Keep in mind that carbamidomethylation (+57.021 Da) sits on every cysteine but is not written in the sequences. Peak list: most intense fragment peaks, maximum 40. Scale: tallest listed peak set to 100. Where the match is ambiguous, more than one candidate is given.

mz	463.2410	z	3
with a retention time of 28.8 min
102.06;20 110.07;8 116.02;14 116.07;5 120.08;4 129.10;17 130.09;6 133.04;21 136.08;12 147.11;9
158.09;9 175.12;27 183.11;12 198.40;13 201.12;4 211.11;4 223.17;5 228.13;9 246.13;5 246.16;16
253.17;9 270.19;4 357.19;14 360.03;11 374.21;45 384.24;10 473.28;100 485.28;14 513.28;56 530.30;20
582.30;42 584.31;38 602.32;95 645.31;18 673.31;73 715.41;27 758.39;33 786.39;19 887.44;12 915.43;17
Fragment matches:
y1 +R	175.12
y2 +A	246.16
y3 +Q	374.21
y4 +V	473.28
y5 +E	602.32
y6 +L	715.41
b2 +LR	270.19
b3 +N	384.24
b4 +E	513.28
b5 +C	673.31
b6 +L	786.39
b7 +E	915.43
y1-NH3	158.09
y3-NH3	357.19
y5-H2O	584.31
b2-NH3	253.17
a4	485.28
a5	645.31
a6	758.39
a7	887.44
int. VQ	228.13
imm(E)	102.06
imm(C(cam))	133.04
Peptide: LRNECLEVQAR - near certain
PTMs: only the fixed ones; Formula: C56H98N20O19S; Calculated monoisotopic mass: 1386.7038 Da; Error: -1.9 ppm; Intensity explained: 78%; Bonds covered: 9 of 10; Organism: Schistosoma mansoni

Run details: Taxon: Schistosoma mansoni. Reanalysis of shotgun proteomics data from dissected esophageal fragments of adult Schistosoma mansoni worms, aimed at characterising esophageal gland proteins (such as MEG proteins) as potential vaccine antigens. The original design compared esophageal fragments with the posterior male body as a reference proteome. Recorded for this sample: material: esophageal fragment of adult worm; time: adult, 45 days after mouse infection. Enzymatic digestion was performed using trypsin. Instrument of acquisition: Q Exactive HF.